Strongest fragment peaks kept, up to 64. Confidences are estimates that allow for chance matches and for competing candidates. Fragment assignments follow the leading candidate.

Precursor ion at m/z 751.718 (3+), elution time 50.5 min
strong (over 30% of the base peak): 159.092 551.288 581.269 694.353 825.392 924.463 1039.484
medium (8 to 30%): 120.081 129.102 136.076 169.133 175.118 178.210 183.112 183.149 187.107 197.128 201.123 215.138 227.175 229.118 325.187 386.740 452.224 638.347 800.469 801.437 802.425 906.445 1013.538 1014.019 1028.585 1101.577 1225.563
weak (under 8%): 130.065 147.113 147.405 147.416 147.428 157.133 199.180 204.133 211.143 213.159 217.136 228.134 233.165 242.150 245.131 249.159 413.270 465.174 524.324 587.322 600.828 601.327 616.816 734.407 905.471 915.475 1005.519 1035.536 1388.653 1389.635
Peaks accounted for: y(1) at 175.12, y(3) at 452.22, y(4) at 581.27, y(5) at 694.35, y(6) at 825.39, y(7) at 924.46, y(8) at 1039.48, y(9) at 1225.56, b(2) at 229.12, b(9) at 1028.59, y(7)-H2O at 906.45, b(7)-H2O at 734.41, a(2) at 201.12, internal PV-CO at 169.13, internal PV at 197.13, internal ML-CO at 217.14, internal VQ at 228.13, internal ML at 245.13, internal PVQ at 325.19, internal YWD at 465.17, internal PVQKA at 524.32, Imm-Y at 136.08, Imm-W at 159.09
ID: LDPVQKALYWDVMLENYR [0.99]
Elemental formula: C104H157N25O29S; Bonds covered: 9 of 17; Observed mass: 2252.132 Da; Termini: one end was not made by the enzyme

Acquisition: Experimental condition: run type: standard; material: synthetic tryptic peptide pool. Instrument and fragmentation method: Orbitrap Fusion ETD, HCD. Material: synthetic peptides.